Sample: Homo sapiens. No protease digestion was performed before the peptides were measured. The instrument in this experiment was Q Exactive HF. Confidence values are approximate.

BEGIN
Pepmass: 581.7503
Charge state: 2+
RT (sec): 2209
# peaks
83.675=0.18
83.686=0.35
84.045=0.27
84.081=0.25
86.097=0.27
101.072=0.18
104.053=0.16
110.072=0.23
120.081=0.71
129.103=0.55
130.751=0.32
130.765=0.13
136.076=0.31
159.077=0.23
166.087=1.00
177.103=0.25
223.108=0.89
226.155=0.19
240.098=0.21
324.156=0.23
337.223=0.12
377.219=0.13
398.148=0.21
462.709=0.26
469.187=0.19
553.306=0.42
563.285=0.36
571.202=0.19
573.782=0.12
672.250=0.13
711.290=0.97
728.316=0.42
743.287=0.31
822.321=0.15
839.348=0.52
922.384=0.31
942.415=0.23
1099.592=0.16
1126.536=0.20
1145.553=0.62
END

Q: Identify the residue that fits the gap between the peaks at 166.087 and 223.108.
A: That is a gap of 57.021, so it matches glycine (G) (residue mass 57.021).

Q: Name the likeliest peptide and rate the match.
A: {"MEHANQQTGF": "99%"}

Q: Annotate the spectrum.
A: y1 (166.087), y2 (223.108), y3 (324.156), b3 (398.148), b4 (469.187), b6 (711.290), b7 (839.348), b7-NH3 (822.321), b8-H2O (922.384), TG internal (159.077), E-H2O immonium (84.045), Q immonium (101.072), M immonium (104.053), H immonium (110.072), F immonium (120.081)